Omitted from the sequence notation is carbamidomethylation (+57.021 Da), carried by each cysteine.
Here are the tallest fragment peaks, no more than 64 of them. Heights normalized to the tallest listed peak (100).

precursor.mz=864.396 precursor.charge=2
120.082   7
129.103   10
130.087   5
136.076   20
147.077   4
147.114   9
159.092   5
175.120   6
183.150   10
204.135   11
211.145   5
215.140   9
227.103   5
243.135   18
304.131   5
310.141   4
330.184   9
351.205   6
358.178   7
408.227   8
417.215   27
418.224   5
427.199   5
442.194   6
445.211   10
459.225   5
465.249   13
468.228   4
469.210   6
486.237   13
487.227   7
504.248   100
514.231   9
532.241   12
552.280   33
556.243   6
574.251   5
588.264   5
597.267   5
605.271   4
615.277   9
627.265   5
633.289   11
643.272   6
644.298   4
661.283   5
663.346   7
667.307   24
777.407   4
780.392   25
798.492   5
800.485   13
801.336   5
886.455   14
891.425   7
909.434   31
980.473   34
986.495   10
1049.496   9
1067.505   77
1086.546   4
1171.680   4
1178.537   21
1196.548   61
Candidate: SSD(-18.01)FLESAELDSGGFGK, doubtful, 35%; alternatively S(-18.01)SDFLESAELDSGGFGK, doubtful, 25%; alternatively SS(-18.01)DFLESAELDSGGFGK, doubtful, 25%
The site of the modification is ambiguous.
Measured neutral mass: 1726.777 Da
What each peak is under the best match:
120.082: imm. F
129.103: y1-H2O
130.087: y1-NH3
147.077: a2
147.114: y1
204.135: y2
215.140: int(LE-CO)
243.135: int(LE)
351.205: y3
358.178: int(D(-18.01)FL)
408.227: y4
445.211: int(SD(-18.01)FL)
465.249: y5
504.248: a5
514.231: b5-H2O
532.241: b5
552.280: y6
633.289: a6
643.272: b6-H2O
661.283: b6
667.307: y7
780.392: y8
891.425: y9-H2O
909.434: y9
980.473: y10
1049.496: y11-H2O
1067.505: y11
1178.537: y12-H2O
1196.548: y12

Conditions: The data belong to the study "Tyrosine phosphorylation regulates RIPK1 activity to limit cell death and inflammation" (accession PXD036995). The sample was sourced from Homo sapiens. The sample: strain: HEK293T; material: cells; genotype: overexpression of Flag-tagged human RIPK1; treatment: anti-Flag pull-down of Flag-RIPK1; extract: anti-Flag immunoprecipitate, in-gel tryptic digest. The protease used was trypsin. These are HCD spectra acquired on Orbitrap Fusion.